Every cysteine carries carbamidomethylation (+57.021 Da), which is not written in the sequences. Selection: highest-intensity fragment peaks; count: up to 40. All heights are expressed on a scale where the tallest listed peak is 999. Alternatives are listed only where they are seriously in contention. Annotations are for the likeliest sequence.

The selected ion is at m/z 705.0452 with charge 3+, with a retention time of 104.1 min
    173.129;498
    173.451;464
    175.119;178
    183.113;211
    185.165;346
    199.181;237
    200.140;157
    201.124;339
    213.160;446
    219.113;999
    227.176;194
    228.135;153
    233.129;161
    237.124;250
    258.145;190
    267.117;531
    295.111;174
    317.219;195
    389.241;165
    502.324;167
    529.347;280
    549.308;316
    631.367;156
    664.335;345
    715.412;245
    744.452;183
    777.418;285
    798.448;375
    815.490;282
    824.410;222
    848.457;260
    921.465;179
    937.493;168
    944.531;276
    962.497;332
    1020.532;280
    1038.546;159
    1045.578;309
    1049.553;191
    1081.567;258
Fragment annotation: 317.22 = y3; 549.31 = y5; 664.34 = y6; 777.42 = y7; 848.46 = y8; 962.50 = y9; 228.14 = b3; 824.41 = b8; 937.49 = b9; 1038.55 = b10; 1020.53 = b10-H2O; 200.14 = a3
Assignment: VGAINHTMLTLNALDTMGIK (0.99)
Modified residues: none
Molecular formula: C91H157N25O28S2
Calculated mass: 2112.1071 Da
Precursor error: +3.1 ppm
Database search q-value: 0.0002
Source protein: ATP-dependent dethiobiotin synthetase BioD (bioD, Q8RET9)
Residues: 149-168
Protein's organism: Fusobacterium nucleatum
Order not shown by the fragments: V1-A3, I4-M8, T16-M17, G18-K20

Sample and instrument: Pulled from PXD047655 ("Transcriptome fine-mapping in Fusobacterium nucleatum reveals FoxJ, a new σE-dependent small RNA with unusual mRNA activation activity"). Biological source: Fusobacterium nucleatum subsp. nucleatum ATCC 23726. Recorded for this sample: strain: ATCC 23726; material: cells; genome: NZ_CP028109.1. The proteins had been digested by trypsin. Fragmentation was carried out by HCD, with Orbitrap Fusion as the instrument.